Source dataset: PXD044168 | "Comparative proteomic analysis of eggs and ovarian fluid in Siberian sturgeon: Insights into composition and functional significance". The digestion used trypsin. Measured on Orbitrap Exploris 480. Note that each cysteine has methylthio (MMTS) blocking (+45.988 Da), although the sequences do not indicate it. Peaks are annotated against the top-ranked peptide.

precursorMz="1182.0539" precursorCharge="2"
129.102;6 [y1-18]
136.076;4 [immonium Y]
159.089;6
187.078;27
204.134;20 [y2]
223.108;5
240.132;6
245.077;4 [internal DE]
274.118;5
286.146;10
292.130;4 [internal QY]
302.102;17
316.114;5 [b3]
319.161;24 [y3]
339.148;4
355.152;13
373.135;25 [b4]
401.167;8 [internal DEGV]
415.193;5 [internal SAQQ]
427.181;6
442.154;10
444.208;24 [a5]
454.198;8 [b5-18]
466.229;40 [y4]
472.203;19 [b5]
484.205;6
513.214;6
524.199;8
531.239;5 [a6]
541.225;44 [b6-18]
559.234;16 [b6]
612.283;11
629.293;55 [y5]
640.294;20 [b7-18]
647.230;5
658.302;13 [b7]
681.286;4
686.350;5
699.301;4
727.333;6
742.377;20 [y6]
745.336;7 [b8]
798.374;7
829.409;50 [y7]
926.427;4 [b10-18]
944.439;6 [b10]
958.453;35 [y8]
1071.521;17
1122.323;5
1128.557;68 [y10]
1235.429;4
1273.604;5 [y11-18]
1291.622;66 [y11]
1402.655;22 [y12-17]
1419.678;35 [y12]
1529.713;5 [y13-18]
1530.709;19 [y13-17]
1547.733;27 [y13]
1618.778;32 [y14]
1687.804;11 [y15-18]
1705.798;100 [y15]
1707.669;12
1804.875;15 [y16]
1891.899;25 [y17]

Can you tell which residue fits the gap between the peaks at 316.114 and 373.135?
Observed 57.021, residue mass 57.021, matched to glycine (G).

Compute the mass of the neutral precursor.
2362.093 Da [(m/z − 1.00728) × 2].

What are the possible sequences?
ADEGVSVSAQQYGLESLYFDGK 99%

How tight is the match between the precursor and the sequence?
The error is -1.4 ppm relative to the theoretical m/z of 1182.0555.

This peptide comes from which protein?
Vitellogenin (E1AW13), residues 1584 to 1605; the same sequence is also encoded elsewhere (other genes: 1).

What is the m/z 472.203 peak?
mz=472.203; ion=b5; description=the first 5 residues (ADEGV), charge 1+

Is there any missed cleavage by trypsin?
None.